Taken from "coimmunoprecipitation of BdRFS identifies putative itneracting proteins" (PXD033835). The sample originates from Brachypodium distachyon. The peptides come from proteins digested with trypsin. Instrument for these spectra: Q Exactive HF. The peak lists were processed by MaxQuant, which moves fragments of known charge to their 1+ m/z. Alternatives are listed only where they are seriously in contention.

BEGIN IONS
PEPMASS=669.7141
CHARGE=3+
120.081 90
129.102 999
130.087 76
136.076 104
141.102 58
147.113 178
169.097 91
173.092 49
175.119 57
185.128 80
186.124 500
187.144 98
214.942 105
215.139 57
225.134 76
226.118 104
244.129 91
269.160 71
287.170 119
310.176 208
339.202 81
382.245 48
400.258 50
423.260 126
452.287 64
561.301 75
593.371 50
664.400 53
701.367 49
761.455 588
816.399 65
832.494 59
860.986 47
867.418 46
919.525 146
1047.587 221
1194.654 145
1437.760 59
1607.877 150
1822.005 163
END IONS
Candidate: GKTIGIDKFGASAPAGIIYK
Estimated probability: 99%
Monoisotopic mass: 2006.1201 Da | Error: +0.2 ppm | Share of listed intensity explained: 88% | Bond coverage: 14 of 19 | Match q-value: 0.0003 | Protein: transketolase (LOC100837200, I1H1V5) | Position in protein: 706-725 | Residues the ladder does not order: G1-K2, G5-I6, D7-K8, G10-A11, G16-I17
Fragment matches:
- y1, 147.113
- y2, 310.176
- y3, 423.260
- y5, 593.371
- y6, 664.400
- y7, 761.455
- y8, 832.494
- y9, 919.525
- y11, 1047.587
- y12, 1194.654
- y14, 1437.760
- y16, 1607.877
- y17 2+, 860.986
- y18, 1822.005
- b2, 186.124
- b3, 287.170
- b4, 400.258
- y1-H2O, 129.102
- y1-NH3, 130.087
- b2-NH3, 169.097
- b3-H2O, 269.160
- b4-H2O, 382.245
- internal-TI-CO, 187.144
- internal-TI, 215.139
- internal-PAG, 226.118
- internal-DK, 244.129
- internal-PAGI, 339.202
- internal-PAGII, 452.287
- imm F, 120.081
- imm Y, 136.076